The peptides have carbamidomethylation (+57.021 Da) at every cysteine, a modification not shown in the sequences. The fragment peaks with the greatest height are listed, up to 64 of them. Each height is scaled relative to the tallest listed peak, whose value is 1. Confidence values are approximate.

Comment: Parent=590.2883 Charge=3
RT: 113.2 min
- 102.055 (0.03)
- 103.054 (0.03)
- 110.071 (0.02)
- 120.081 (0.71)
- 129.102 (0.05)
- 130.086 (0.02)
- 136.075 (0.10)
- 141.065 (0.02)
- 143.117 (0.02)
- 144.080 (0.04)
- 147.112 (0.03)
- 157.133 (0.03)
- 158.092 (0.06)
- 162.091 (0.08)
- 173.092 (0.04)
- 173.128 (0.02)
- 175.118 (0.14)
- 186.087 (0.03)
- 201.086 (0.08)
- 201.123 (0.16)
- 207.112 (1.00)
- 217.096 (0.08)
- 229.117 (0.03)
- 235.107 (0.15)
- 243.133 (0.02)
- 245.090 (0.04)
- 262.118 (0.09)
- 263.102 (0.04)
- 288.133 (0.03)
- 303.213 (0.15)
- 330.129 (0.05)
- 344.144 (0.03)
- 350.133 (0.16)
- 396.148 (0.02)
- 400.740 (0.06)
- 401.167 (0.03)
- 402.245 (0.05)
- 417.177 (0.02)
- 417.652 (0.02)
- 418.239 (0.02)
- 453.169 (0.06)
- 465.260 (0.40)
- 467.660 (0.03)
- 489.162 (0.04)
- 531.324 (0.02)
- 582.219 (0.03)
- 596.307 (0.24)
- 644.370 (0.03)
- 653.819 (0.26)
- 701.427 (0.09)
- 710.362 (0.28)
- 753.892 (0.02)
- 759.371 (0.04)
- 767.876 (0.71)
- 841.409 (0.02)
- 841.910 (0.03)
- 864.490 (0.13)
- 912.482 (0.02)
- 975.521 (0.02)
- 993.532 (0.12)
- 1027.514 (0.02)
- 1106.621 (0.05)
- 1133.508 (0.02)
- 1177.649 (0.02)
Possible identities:
1. SFDIDFDERLENIR, almost certain, 99%
Formula: C77H117N21O27
Calculated mass: 1767.8428 Da
Mass error: +0.2 ppm
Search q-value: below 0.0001
Measured neutral mass: 1767.843 Da
Order not fixed by the main ion series: F6-D7, L10-E11, N12-I13
Labelled peaks: 102.055 [E immonium], 120.081 [F immonium], 158.092 [y1-NH3], 175.118 [y1], 201.123 [internal DI-CO], 207.112 [a2], 217.096 [b2-H2O], 229.117 [internal DI], 235.107 [b2], 243.133 [internal LE], 263.102 [internal FD], 344.144 [internal DID], 350.133 [b3], 400.740 [y6++], 402.245 [y3], 465.260 [y7++], 596.307 [y9++], 644.370 [y5], 653.819 [y10++], 710.362 [y11++], 767.876 [y12++], 841.409 [y13++], 841.910 [y13++ 13C], 912.482 [y7-NH3], 1027.514 [y8-NH3]

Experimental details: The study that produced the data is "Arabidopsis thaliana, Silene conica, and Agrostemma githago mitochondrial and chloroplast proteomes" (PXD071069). Experimental condition: organism: Arabidopsis thaliana; strain: Col-0; material: purified chloroplasts from rosette leaves; time: about 9 weeks after sowing; medium: potting mix, short day (10 h light); extract: PreOmics iST lysis, S-trap tryptic digest. The peptides come from proteins digested with trypsin. Fragmentation: HCD; instrument: Q Exactive HF.